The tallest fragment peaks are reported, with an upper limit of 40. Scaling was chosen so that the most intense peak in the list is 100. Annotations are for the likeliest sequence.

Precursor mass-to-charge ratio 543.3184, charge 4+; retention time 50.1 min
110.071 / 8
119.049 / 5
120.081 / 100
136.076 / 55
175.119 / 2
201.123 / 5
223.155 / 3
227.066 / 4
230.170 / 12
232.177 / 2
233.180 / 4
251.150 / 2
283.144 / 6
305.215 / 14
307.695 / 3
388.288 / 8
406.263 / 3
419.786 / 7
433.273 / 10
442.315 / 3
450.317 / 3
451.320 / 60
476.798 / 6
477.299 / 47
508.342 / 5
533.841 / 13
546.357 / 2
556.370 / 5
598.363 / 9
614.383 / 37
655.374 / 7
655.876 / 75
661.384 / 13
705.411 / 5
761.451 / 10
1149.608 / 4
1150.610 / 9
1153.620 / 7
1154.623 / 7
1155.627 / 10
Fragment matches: 451.320 y1 +K[TMTpro], 614.383 y2 +Y, 307.695 y2++, 761.451 y3 +F, 406.263 b1 +[TMTpro]-T, 419.786 b2++ +K[TMTpro], 477.299 b3++ +D, 533.841 b4++ +I, 598.363 b5++ +E, 655.876 b6++ +D, 705.411 b7++ +V, 120.081 Imm-F, 136.076 Imm-Y, 305.215 tag ion
Call: [TMTpro]-TK[TMTpro]DIEDVFYK[TMTpro]
ID confidence: near certain
PTMs: a TMTpro tag on the N-terminus, a TMTpro tag on K2 and a TMTpro tag on K10
Share of listed intensity explained: 74%
Bonds covered: 9 of 9
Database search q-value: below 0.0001
From protein: Serine/arginine-rich splicing factor 1 (SRSF1, Q07955)
Position in protein: 29-38
Stretches of unproven order: none

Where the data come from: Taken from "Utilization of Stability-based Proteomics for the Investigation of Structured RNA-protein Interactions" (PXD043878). Source organism: Homo sapiens. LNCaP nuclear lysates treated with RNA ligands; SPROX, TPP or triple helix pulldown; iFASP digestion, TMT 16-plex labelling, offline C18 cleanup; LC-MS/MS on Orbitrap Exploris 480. The sample: strain: LNCaP; material: nuclear lysate. The peptides result from digestion with trypsin. Measured on Orbitrap Exploris 480 (HCD).